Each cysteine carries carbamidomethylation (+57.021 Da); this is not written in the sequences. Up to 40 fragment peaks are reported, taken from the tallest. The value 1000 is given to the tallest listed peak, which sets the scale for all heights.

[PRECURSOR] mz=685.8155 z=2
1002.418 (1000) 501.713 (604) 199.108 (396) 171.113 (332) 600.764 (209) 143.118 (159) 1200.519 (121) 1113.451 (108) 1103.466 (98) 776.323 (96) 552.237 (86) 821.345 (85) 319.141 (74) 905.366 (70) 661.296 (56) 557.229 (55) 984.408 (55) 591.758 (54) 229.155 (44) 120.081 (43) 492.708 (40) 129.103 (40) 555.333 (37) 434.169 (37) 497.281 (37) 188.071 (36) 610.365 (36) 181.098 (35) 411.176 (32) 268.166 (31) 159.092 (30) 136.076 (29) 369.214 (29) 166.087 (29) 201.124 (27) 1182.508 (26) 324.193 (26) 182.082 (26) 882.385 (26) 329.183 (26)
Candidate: GLPTPEDNLDHY
Match probability: 99%
Modified residues: none; Calculated monoisotopic mass: 1369.6150 Da; Precursor mass error: +1.0 ppm; Intensity explained: 84%; Bond coverage: 9 of 11; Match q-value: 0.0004; From protein: Dipeptidyl peptidase 4 (DPP4, P27487); Position in protein: 672-683; Specificity: one end was not made by the enzyme; Order taken from the database: G1-L2, N8-L9
Assigned peaks:
mz,ion
136.076,Imm-Y
143.118,a2
171.113,b2
181.098,int. PT-H2O
182.082,y1
199.108,int. PT
268.166,b3
319.141,y2
369.214,b4
434.169,y3
492.708,y8-H2O^2
501.713,y8^2
552.237,y9^2
591.758,y10-H2O^2
600.764,y10^2
661.296,y5
776.323,y6
905.366,y7
984.408,y8-H2O
1002.418,y8
1103.466,y9
1182.508,y10-H2O
1200.519,y10

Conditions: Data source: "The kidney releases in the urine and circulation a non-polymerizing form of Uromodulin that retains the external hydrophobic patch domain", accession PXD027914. The analysed material came from Homo sapiens. Conditions of this sample: method: Orbitrap Fusion Lumos, chymotrypsin digest, EThcD. Proteins were subjected to digestion with chymotrypsin. The peptide ions were fragmented by HCD.